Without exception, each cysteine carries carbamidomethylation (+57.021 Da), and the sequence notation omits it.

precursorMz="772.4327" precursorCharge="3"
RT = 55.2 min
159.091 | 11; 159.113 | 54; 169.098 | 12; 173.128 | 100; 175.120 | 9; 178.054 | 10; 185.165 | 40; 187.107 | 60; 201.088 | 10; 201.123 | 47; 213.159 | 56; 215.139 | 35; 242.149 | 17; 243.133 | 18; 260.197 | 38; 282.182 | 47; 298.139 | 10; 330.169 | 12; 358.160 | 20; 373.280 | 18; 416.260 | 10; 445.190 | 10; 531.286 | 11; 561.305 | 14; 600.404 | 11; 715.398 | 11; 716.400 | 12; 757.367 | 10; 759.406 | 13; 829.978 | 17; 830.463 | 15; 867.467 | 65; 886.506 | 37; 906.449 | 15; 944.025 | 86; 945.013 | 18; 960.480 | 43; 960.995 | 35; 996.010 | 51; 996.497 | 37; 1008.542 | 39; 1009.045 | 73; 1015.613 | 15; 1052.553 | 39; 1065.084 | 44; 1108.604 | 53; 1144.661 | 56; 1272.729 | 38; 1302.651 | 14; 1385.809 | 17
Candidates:
  VSLEDLDSALKETNSLNLIIK (confidence 0.99)
Chemical formula: C101H175N25O36
Calculated monoisotopic mass: 2314.2632 Da
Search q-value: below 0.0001
Protein match: Translation initiation factor IF-2 (infB, A0A9R0P2B0)
Protein positions: 788-808
Observed mass: 2314.276 Da
Fragment assignments:
159.091 | 11 ?; 159.113 | 54 a2; 169.098 | 12 b2-18; 173.128 | 100 internal SL-28; 175.120 | 9 ?; 178.054 | 10 ?; 185.165 | 40 ?; 187.107 | 60 b2; 201.088 | 10 ?; 201.123 | 47 internal SL; 213.159 | 56 ?; 215.139 | 35 internal LE-28; 242.149 | 17 ?; 243.133 | 18 internal LE; 260.197 | 38 y2; 282.182 | 47 b3-18; 298.139 | 10 ?; 330.169 | 12 ?; 358.160 | 20 internal LED; 373.280 | 18 y3; 416.260 | 10 ?; 445.190 | 10 internal SLED; 531.286 | 11 ?; 561.305 | 14 ?; 600.404 | 11 y5; 715.398 | 11 ?; 716.400 | 12 ?; 757.367 | 10 ?; 759.406 | 13 ?; 829.978 | 17 y15^2; 830.463 | 15 ?; 867.467 | 65 ?; 886.506 | 37 y16^2; 906.449 | 15 b17-18^2; 944.025 | 86 y17^2; 945.013 | 18 ?; 960.480 | 43 ?; 960.995 | 35 ?; 996.010 | 51 ?; 996.497 | 37 ?; 1008.542 | 39 y18^2; 1009.045 | 73 y18^2 iso1; 1015.613 | 15 y9; 1052.553 | 39 ?; 1065.084 | 44 y19^2; 1108.604 | 53 y20^2; 1144.661 | 56 y10; 1272.729 | 38 ?; 1302.651 | 14 ?; 1385.809 | 17 ?

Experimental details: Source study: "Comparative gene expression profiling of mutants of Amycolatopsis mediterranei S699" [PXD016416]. In terms of species, the sample is from Amycolatopsis mediterranei S699. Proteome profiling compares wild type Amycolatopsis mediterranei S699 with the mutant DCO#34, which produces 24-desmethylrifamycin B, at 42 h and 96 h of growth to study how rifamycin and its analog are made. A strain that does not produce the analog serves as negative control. Sample conditions: material: cells. The protease used was trypsin. Instrument = Q Exactive.